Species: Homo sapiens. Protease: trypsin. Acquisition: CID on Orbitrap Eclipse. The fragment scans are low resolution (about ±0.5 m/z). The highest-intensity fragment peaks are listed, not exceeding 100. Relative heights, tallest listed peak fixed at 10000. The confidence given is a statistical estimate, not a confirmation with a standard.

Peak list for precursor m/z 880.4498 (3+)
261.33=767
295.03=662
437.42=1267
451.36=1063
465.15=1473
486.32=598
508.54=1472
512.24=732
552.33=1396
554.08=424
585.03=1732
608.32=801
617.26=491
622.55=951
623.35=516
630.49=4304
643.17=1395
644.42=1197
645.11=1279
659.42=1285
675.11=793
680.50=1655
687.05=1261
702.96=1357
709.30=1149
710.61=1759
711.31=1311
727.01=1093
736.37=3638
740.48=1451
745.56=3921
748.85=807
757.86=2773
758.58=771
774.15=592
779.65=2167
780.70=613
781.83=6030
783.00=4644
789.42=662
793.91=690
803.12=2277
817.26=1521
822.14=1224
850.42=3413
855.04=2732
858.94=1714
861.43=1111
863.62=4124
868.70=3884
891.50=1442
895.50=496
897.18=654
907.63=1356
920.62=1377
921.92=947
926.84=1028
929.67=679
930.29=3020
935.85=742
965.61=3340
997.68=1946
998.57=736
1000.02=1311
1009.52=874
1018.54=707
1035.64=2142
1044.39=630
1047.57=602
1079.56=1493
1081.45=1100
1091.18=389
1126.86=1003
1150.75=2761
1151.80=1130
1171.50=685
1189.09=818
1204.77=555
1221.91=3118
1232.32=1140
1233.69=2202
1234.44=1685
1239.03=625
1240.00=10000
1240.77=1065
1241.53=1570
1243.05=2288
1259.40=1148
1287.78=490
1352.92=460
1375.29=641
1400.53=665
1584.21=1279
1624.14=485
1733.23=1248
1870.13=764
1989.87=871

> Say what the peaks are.
y1 +K[TMTpro] at 451.36, y4 +SAT at 710.61, y5 +A at 781.83, y7 +TD at 997.68, y9 +NQ at 1240.00, y10 +L at 1352.92, y11^2 +H at 745.56, y12^2 +D at 803.12, y13 +Q at 1733.23, b3 +[TMTpro]-C[Carbamidomethyl]SQ at 680.50, b4 +V at 779.65, b5 +Q at 907.63, b7 +QD at 1150.75, b8 +H at 1287.78, b10^2 +LN at 757.86, b11^2 +Q at 822.14, b13^2 +TD at 930.29, b14^2 +A at 965.61, b6-NH3 at 1018.54, b12-H2O^2 at 863.62, a1 at 437.42, b2 or y2 at 552.33, b4 13C at 780.70, y7 13C at 998.57, b7 13C at 1151.80

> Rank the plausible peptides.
{"[TMTpro]-C[Carbamidomethyl]SQVQQDHLNQTDASATK[TMTpro]": 0.99}

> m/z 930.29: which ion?
You are looking at b13^2 at m/z 930.29, which corresponds to the first 13 residues (CSQVQQDHLNQTD), charge 2+.